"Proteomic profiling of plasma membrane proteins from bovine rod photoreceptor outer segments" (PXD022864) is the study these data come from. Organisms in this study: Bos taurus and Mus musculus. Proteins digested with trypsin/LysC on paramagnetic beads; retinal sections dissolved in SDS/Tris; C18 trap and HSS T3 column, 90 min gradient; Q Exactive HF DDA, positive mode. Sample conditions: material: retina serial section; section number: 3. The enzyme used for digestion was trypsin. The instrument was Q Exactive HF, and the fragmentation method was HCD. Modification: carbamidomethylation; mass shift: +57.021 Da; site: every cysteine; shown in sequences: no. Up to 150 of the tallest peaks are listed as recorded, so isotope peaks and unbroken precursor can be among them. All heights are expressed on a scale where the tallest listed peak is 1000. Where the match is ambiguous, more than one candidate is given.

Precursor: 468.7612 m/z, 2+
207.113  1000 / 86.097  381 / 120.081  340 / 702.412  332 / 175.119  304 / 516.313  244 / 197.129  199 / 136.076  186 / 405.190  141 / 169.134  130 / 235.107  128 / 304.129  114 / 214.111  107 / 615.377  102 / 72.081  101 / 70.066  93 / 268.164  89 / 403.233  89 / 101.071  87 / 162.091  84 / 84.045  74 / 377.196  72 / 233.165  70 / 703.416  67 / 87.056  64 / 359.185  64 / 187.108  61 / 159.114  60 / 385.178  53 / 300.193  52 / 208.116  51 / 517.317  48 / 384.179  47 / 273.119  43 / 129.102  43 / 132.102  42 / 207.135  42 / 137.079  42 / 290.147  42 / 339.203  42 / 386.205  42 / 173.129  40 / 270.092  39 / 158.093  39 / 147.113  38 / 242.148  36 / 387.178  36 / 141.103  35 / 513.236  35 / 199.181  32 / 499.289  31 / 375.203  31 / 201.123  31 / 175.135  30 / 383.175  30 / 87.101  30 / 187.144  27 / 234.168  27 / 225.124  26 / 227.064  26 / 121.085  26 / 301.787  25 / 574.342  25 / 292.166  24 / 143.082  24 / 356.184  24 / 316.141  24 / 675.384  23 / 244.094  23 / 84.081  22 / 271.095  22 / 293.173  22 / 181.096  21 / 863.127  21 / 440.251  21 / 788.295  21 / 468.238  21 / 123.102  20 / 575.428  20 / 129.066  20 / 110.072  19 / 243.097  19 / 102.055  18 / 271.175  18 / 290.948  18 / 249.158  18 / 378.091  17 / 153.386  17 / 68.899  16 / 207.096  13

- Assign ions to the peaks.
  207.113 is a2 | 86.097 is imm(L/I) | 120.081 is imm(F) | 702.412 is y6 | 175.119 is y1 | 516.313 is y4 | 235.107 is b2 | 304.129 is b3-H2O | 615.377 is y5 | 72.081 is imm(V) | 403.233 is y3 | 703.416 is y6 M+1 | 187.108 is int SV | 159.114 is int SV-CO | 300.193 is int SVL | 208.116 is a2 M+1 | 517.317 is y4 M+1 | 273.119 is y2-NH3 | 290.147 is y2 | 386.205 is y3-NH3 | 158.093 is y1-NH3 | 499.289 is y4-NH3 | 87.101 is imm(L/I) M+1 | 121.085 is imm(F) M+1

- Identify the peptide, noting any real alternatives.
  1) SFSVLLDR: almost certain, 99%

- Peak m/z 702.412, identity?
  m/z 702.412 represents y6, namely the last 6 residues (SVLLDR), charge 1+.

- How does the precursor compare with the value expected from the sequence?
  Expected m/z 468.7611; deviation +0.2 ppm.

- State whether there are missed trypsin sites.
  None were missed.